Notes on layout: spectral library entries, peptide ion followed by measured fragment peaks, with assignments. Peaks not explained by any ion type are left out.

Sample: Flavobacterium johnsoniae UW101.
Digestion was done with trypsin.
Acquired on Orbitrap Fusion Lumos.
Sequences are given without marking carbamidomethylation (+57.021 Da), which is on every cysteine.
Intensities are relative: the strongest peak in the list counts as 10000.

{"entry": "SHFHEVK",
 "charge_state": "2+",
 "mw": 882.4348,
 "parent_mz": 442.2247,
 "mz_values": [110.071, 120.080, 129.102, 130.086, 147.112, 197.103, 225.098, 246.181, 267.109, 285.135, 357.215, 366.176, 372.166, 375.223, 398.711, 414.177, 509.225, 512.285, 638.267, 659.352],
 "intensity_values": [2169, 1886, 6059, 3564, 4158, 2007, 10000, 4493, 2193, 4354, 2957, 1485, 2995, 1754, 1794, 6382, 2977, 2423, 4662, 5089],
 "ion": ["imm(H)", "imm(F)", "y1-H2O", "y1-NH3", "y1", "a2", "b2", "y2", "internal HE", "internal HF", "y3-H2O", "internal HEV", "b3", "y3", "y6²⁺", "internal FHE", "b4", "y4", "b5", "y5"]}
Estimated confidence: firm, 99%

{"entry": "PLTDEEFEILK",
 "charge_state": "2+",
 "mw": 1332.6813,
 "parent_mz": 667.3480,
 "mz_values": [120.081, 129.102, 147.113, 183.149, 211.144, 215.139, 260.196, 373.282, 475.167, 535.203, 649.393, 907.477, 961.411, 1022.506, 1123.552, 1236.634, 1237.638],
 "intensity_values": [687, 1838, 1965, 10000, 4434, 894, 1283, 1344, 1055, 940, 1470, 2015, 1953, 2085, 7080, 1941, 1969],
 "ion": ["imm(F)", "y1-H2O", "y1", "a2", "b2", "internal LT", "y2", "y3", "internal TDEE", "internal EEFE", "y5", "y7", "b8", "y8", "y9", "y10", "y10 M+1"]}
Estimated confidence: firm, 99%

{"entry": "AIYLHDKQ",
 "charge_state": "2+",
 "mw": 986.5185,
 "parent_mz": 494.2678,
 "mz_values": [101.071, 110.071, 130.050, 136.076, 147.076, 157.133, 185.129, 244.130, 249.160, 251.151, 253.094, 264.133, 275.172, 277.155, 320.676, 348.193, 366.178, 381.189, 390.200, 402.207, 414.215, 458.748, 509.248, 510.231, 527.259, 529.243, 623.322, 640.344, 713.362, 785.399, 786.388, 803.407],
 "intensity_values": [352, 1644, 1115, 4595, 2208, 10000, 2905, 613, 1674, 783, 2656, 915, 1532, 601, 478, 1152, 888, 2676, 1333, 1246, 2159, 256, 367, 310, 4558, 2103, 179, 2426, 250, 441, 435, 4341],
 "ion": ["imm(Q)", "imm(H)", "y1-NH3", "imm(Y)", "y1", "a2", "b2", "internal DK", "internal IY-CO", "internal LH", "internal HD", "y4²⁺", "y2", "internal IY", "y5²⁺", "b3", "internal LHD", "internal HDK", "y3", "y6²⁺", "internal YLH", "y7²⁺", "y4-H2O", "y4-NH3", "y4", "internal YLHD", "y5-NH3", "y5", "b6", "y6-H2O", "y6-NH3", "y6"]}
Estimated confidence: firm, 99%

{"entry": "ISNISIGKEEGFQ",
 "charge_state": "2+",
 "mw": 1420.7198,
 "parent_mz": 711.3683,
 "mz_values": [147.076, 201.123, 294.145, 297.156, 315.166, 794.368, 907.450, 994.485, 1308.645],
 "intensity_values": [7104, 2118, 2700, 6743, 7227, 6880, 3970, 10000, 2465],
 "ion": ["y1", "b2", "y2", "b3-H2O", "b3", "y7", "y8", "y9", "y12"]}
Estimated confidence: firm, 99%

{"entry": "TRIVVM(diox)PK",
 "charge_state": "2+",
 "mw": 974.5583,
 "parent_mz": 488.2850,
 "mz_values": [129.102, 130.086, 147.112, 226.154, 241.129, 244.165, 407.195, 541.379, 569.377, 704.414, 718.414, 732.404],
 "intensity_values": [5949, 1116, 2612, 2657, 1498, 8832, 1035, 1142, 2620, 1088, 2046, 10000],
 "ion": ["y1-H2O", "y1-NH3", "y1", "y2-H2O", "b2-NH3", "y2", "y3", "a5", "b5", "a6", "y6", "b6"]}
Estimated confidence: good, 90%